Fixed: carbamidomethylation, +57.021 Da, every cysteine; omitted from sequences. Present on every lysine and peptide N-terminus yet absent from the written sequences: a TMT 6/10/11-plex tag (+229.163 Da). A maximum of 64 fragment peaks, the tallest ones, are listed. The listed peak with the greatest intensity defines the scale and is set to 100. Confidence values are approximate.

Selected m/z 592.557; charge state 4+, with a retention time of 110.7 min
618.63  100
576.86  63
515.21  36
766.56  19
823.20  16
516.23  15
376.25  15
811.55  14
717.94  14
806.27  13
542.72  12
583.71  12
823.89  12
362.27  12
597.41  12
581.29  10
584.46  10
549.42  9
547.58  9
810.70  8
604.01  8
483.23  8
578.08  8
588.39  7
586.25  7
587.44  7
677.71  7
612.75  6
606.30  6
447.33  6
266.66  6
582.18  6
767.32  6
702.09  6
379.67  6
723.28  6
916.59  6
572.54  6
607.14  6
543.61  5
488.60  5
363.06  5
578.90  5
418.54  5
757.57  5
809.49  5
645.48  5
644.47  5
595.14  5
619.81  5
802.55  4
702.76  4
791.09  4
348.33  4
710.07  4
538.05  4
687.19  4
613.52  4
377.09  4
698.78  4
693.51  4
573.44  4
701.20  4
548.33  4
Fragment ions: y10^2+ = 581.29, y13^2+ +EQI = 766.56, y14^2+ +L = 823.20, y16^3+ +AH = 618.63, b3 +GLD = 515.21, b4 +A = 586.25, b5 +H = 723.28, b5^2+ = 362.27, b7^2+ +LE = 483.23, b8^2+ +Q = 547.58, b9^2+ +I = 604.01, b12^2+ +FQE = 806.27, y5 or y14^3+ = 549.42, b3 iso1 = 516.23
First choice: GLDAHLEQIFQEAHGM(ox)VAR
Assignment confidence: near certain
Monoisotopic mass: 2366.2004 Da; Share of listed intensity explained: 41%; Bonds covered: 8 of 18; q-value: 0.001; Source protein: Spectrin beta chain, erythrocytic (SPTB, P11277); Taxon: Homo sapiens

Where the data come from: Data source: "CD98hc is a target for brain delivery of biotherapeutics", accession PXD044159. Derived from Homo sapiens. Digestion: trypsin. Instrument and fragmentation method: Orbitrap Fusion, CID. Expect fragment mass errors of up to 0.5 m/z.